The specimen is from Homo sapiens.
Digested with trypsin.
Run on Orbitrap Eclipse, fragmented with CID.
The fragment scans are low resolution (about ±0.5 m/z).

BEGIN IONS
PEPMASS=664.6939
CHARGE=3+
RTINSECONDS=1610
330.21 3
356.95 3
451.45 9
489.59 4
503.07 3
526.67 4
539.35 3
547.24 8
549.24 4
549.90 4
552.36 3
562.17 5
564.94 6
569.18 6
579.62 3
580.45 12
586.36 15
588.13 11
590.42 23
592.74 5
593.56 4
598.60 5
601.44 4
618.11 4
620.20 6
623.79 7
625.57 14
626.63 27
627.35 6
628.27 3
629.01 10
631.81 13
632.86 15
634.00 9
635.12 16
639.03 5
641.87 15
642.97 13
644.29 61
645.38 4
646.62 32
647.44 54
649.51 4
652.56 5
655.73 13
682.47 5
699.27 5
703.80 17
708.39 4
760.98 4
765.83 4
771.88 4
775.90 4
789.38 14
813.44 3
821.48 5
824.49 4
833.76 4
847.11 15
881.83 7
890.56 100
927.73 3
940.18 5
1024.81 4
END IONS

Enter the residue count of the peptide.
The peptide is 15 residues long.

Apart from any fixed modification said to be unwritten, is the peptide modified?
Yes. What should be reported: a TMTpro tag on K15.

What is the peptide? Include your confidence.
1) LVSDGNINSDRIQEK[TMTpro] 0.99

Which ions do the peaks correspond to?
451.45 (y(1)+); 580.45 (y(2)+); 708.39 (y(3)+); 821.48 (y(4)+); 590.42 (y(7)++); 647.44 (y(8)++); 703.80 (y(9)++); 760.98 (y(10)++); 789.38 (y(11)++); 847.11 (y(12)++); 890.56 (y(13)++); 940.18 (y(14)++); 813.44 (b(8)+); 586.36 (b(6)+ or b(11)++)